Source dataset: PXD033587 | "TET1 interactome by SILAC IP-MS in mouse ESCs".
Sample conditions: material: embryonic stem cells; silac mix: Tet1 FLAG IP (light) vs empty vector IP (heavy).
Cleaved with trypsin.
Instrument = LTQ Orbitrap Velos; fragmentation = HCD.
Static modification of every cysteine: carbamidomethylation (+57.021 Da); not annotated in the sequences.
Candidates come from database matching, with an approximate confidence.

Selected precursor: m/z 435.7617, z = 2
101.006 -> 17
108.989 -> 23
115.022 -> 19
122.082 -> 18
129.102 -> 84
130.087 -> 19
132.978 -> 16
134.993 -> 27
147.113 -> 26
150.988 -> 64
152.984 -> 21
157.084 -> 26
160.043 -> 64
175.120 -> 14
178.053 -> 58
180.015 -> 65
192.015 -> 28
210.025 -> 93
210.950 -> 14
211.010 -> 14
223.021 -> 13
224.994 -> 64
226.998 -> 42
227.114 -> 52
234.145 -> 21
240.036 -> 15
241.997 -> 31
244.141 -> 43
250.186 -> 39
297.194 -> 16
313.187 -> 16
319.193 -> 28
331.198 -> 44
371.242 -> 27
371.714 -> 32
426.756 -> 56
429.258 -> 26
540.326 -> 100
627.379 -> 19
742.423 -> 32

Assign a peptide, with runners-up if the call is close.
{"SRPAKPSK": "95%"}

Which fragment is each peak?
147.11 = y1; 234.15 = y2; 331.20 = y3; 627.38 = y6; 244.14 = b2; 540.33 = b5; 319.19 = b6^2; 129.10 = y1-18; 130.09 = y1-17; 313.19 = y3-18; 227.11 = b2-17; 426.76 = precursor-18^2; 297.19 = int(PAK)

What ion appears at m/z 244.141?
m/z 244.141 represents b2, namely the first 2 residues (SR), charge 1+.

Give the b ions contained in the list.
b2, b5 and b6.